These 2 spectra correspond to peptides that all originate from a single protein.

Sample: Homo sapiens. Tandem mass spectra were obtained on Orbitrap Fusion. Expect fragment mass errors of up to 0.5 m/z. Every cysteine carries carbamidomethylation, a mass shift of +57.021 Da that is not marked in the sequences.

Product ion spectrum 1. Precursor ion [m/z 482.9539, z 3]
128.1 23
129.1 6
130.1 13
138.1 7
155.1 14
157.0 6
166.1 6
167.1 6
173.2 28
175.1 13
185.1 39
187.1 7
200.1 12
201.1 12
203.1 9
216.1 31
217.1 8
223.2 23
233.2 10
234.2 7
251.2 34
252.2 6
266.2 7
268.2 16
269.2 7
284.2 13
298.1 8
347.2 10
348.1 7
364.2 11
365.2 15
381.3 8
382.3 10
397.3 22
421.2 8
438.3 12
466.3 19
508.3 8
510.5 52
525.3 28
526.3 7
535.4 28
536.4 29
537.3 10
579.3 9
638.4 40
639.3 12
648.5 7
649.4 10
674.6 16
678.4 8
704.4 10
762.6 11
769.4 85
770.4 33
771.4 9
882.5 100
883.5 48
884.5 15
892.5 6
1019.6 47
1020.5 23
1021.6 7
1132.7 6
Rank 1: VTNLHLMLQLVR[Label:13C(6)15N(4)] (high)
What each peak is:
128.1 23 unassigned
129.1 6 unassigned
130.1 13 unassigned
138.1 7 unassigned
155.1 14 unassigned
157.0 6 unassigned
166.1 6 unassigned
167.1 6 y1-H2O
173.2 28 a2
175.1 13 unassigned
185.1 39 y1
187.1 7 unassigned
200.1 12 unassigned
201.1 12 b2
203.1 9 unassigned
216.1 31 unassigned
217.1 8 unassigned
223.2 23 unassigned
233.2 10 unassigned
234.2 7 unassigned
251.2 34 unassigned
252.2 6 unassigned
266.2 7 y2-H2O
268.2 16 unassigned
269.2 7 unassigned
284.2 13 y2
298.1 8 b3-NH3
347.2 10 unassigned
348.1 7 unassigned
364.2 11 unassigned
365.2 15 unassigned
381.3 8 unassigned
382.3 10 unassigned
397.3 22 y3
421.2 8 unassigned
438.3 12 unassigned
466.3 19 unassigned
508.3 8 y4-NH3
510.5 52 y8++
525.3 28 y4
526.3 7 y4 13C
535.4 28 unassigned
536.4 29 unassigned
537.3 10 unassigned
579.3 9 unassigned
638.4 40 y5
639.3 12 y5 13C
648.5 7 unassigned
649.4 10 unassigned
674.6 16 y11++
678.4 8 b6
704.4 10 unassigned
762.6 11 unassigned
769.4 85 y6
770.4 33 y6 13C
771.4 9 unassigned
882.5 100 y7
883.5 48 y7 13C
884.5 15 unassigned
892.5 6 unassigned
1019.6 47 y8
1020.5 23 y8 13C
1021.6 7 unassigned
1132.7 6 y9

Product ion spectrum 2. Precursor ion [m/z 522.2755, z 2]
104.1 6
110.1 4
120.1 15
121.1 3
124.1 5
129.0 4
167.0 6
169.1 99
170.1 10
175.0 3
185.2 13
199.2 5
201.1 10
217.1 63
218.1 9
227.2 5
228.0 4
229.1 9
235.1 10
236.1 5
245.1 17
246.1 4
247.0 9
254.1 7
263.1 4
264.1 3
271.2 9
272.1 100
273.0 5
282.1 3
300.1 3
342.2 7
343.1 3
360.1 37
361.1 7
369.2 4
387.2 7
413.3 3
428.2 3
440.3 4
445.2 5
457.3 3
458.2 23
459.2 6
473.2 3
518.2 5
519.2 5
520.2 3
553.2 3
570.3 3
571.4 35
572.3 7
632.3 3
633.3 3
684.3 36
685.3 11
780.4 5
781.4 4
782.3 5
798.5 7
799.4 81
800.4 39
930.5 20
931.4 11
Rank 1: LMDLLADSR[Label:13C(6)15N(4)] (high)
What each peak is:
104.1 6 immonium M
110.1 4 unassigned
120.1 15 unassigned
121.1 3 unassigned
124.1 5 unassigned
129.0 4 unassigned
167.0 6 y1-H2O
169.1 99 unassigned
170.1 10 unassigned
175.0 3 unassigned
185.2 13 y1
199.2 5 unassigned
201.1 10 unassigned
217.1 63 a2
218.1 9 unassigned
227.2 5 b2-H2O
228.0 4 unassigned
229.1 9 unassigned
235.1 10 unassigned
236.1 5 unassigned
245.1 17 b2
246.1 4 unassigned
247.0 9 unassigned
254.1 7 y2-H2O
263.1 4 unassigned
264.1 3 unassigned
271.2 9 unassigned
272.1 100 y2
273.0 5 unassigned
282.1 3 unassigned
300.1 3 unassigned
342.2 7 b3-H2O
343.1 3 unassigned
360.1 37 b3
361.1 7 b3 13C
369.2 4 y3-H2O
387.2 7 y3
413.3 3 unassigned
428.2 3 unassigned
440.3 4 y4-H2O
445.2 5 a4
457.3 3 unassigned
458.2 23 y4
459.2 6 y4 13C
473.2 3 b4
518.2 5 unassigned
519.2 5 unassigned
520.2 3 unassigned
553.2 3 y5-H2O
570.3 3 unassigned
571.4 35 y5
572.3 7 y5 13C
632.3 3 unassigned
633.3 3 unassigned
684.3 36 y6
685.3 11 y6 13C
780.4 5 unassigned
781.4 4 unassigned
782.3 5 y7-NH3
798.5 7 unassigned
799.4 81 y7
800.4 39 y7 13C
930.5 20 y8
931.4 11 y8 13C

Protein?
General vesicular transport factor p115 (USO1, O60763).

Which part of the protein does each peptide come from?
LMDLLADSR (171-179), VTNLHLMLQLVR (277-288).

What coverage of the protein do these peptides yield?
Coverage = 21/962 residues = 2%.